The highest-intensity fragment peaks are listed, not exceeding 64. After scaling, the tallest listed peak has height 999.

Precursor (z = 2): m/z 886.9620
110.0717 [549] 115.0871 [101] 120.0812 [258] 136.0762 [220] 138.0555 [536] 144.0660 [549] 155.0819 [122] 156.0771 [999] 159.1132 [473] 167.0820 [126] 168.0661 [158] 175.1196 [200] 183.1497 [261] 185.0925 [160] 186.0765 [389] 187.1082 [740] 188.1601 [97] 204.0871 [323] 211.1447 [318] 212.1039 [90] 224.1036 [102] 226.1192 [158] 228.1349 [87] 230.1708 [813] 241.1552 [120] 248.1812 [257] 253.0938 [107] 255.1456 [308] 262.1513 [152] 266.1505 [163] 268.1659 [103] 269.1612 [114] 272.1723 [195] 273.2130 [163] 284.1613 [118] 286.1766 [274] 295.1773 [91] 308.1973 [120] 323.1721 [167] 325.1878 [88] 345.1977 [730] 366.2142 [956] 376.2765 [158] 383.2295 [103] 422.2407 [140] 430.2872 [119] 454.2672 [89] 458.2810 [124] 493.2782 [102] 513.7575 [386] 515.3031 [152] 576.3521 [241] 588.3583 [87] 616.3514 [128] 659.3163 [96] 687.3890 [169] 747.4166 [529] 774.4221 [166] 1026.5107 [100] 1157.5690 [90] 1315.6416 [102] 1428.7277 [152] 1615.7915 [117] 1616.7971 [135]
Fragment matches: 175.1196 y1 +R | 272.1723 y2 +P | 747.4166 y7 | 1157.5690 y11 | 1315.6416 y13 +GT | 1428.7277 y14 +L | 345.1977 b1 +(+229.16)-D | 458.2810 b2 +L | 515.3031 b3 +G | 616.3514 b4 +T | 687.3890 b5 +A | 774.4221 b6 +S | 1026.5107 b8 +HN(+0.98) | 513.7575 b8^2 | 659.3163 b11^2 +FSG | 255.1456 y2-NH3 | 430.2872 a2 | 588.3583 a4 | 110.0717 Imm-H | 120.0812 Imm-F | 230.1708 cleaved tag
Hits: {"(+229.16)-DLGTASHN(+0.98)FSGALPR": 0.99}
PTMs: a TMT 6/10/11-plex tag on the N-terminus and deamidation on N8 | Elemental formula: C74[13C]4H122N21[15N]O25 | Error: +2.2 ppm | Explained intensity: 35% | Organism: Mus musculus | Precursor neutral mass: 1771.909 Da | Residues whose order the peaks leave open: H7-N8, F9-G11, A12-L13

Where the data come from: Sample source (organism): Mus musculus.